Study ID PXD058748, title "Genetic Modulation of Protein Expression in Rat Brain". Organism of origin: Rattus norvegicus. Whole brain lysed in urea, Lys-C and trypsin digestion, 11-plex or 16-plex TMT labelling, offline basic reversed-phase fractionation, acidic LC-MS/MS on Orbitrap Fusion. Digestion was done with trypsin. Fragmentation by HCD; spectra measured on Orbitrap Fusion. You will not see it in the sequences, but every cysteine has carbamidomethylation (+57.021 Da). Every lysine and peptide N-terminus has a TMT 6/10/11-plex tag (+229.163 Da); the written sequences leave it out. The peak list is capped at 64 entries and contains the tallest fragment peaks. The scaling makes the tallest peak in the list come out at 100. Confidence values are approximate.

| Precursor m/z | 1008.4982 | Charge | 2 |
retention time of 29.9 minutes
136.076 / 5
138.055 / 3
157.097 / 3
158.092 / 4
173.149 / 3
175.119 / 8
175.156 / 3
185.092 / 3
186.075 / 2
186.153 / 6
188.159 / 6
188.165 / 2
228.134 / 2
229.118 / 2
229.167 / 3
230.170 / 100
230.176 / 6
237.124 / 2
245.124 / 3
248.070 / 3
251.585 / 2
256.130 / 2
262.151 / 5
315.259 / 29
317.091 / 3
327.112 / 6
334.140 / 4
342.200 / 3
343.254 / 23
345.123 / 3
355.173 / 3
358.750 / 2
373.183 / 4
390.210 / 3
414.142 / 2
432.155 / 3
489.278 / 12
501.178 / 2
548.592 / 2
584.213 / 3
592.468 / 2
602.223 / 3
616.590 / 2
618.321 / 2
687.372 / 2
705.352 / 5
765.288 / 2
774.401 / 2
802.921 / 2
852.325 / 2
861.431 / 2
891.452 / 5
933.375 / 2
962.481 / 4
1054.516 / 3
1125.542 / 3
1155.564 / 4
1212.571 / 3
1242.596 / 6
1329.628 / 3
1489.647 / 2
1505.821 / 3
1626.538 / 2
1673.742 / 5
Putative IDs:
1) LPSCSSTYSVSEVQSR (confidence 99%)
PTMs: only the fixed ones
Molecular formula: C81[13C]4H139N22[15N]O31S
Monoisotopic mass: 2014.9833 Da
Precursor error: -0.7 ppm
Explained intensity: 77%
Cleavages seen: 14 of 15
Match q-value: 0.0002
Source protein: Isoform 4 of Gephyrin (Gphn, Q03555-5)
Protein positions: 304-319
Protein's organism: Rattus norvegicus
Residues the ladder does not order: P2-S3
Annotation: 230.170 tag ion; 315.259 a1; 343.254 b1; 489.278 y4; 175.119 y1; 1242.596 y11; 327.112 int(PSC-H2O); 705.352 y6; 262.151 y2; 136.076 immonium Y; 891.452 y8; 1673.742 y15; 962.481 b7; 373.183 y3-NH3; 158.092 y1-NH3; 1155.564 y10; 390.210 y3; 1329.628 y12; 157.097 int(PS-CO); 185.092 int(PS); 432.155 int(PSCS); 248.070 int(SC); 1125.542 b8; 1212.571 b9; 1054.516 y9; 345.123 int(PSC); 245.124 y2-NH3; 1489.647 y13; 618.321 y5; 861.431 b6; 687.372 b4; 774.401 b5; 229.118 int(EV); 228.134 int(VQ)